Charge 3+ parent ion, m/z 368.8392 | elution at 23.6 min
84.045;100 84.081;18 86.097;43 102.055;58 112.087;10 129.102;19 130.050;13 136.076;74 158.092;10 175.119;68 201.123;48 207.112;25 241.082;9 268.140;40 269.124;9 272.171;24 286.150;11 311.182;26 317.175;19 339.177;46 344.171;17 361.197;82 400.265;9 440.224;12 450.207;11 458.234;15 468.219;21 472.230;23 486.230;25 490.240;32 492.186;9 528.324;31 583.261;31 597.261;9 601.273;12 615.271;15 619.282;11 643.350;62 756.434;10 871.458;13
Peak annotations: 175.119 [y1+], 361.197 [y2+], 490.240 [y3+], 619.282 [y4+], 286.150 [b2+], 486.230 [b4+], 615.271 [b5+], 158.092 [y1-NH3+], 344.171 [y2-NH3+], 472.230 [y3-H2O+], 601.273 [y4-H2O+], 268.140 [b2-H2O+], 269.124 [b2-NH3+], 339.177 [b3-H2O+], 468.219 [b4-H2O+], 597.261 [b5-H2O+], 102.055 [a1+], 458.234 [a4+], 84.045 [immonium E-H2O], 112.087 [immonium R-NH3]
Sequence: ERAEEEWR, near certain
Mods: none; Elemental formula: C46H69N15O17; Calculated monoisotopic mass: 1103.4996 Da; Precursor error: -3.4 ppm; Cleavages seen: 5 of 7; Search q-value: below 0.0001; Measured neutral mass: 1103.496 Da

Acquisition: The biological source of the sample is Schistosoma mansoni. Sample conditions: material: esophageal fragment of adult worm; time: adult, 45 days after mouse infection. Protease used: trypsin. Run on Q Exactive HF.